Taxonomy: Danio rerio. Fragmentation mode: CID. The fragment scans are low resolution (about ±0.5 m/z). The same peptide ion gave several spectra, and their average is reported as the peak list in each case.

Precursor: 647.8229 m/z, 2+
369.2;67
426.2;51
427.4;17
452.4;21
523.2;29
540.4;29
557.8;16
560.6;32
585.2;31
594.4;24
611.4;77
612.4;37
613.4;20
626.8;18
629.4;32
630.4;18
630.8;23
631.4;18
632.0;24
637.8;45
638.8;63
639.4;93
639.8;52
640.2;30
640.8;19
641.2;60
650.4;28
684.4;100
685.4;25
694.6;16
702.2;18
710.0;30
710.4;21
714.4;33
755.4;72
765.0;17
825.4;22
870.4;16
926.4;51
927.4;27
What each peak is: y(3) (369.2) | y(4) (426.2) | y(5) (540.4) | y(6) (611.4) | y(7) (710.4) | y(8) (825.4) | b(6) (585.2) | b(7) (684.4) | b(8) (755.4) | b(10) (926.4) | y(5)-NH3 (523.2) | prec-H2O^2 (638.8) | y(4) 13C (427.4) | y(6) 13C (612.4) | b(7) 13C (685.4) | b(10) 13C (927.4)
Top candidate: Q[Gln->pyro-Glu]ASSLDVANGPPR 99%
Modified residues: cyclisation to pyroglutamate on Q1
Matched intensity: 51%
Backbone bonds with an ion: 6 of 12
Stretches of unproven order: Q1-L5, P11-R13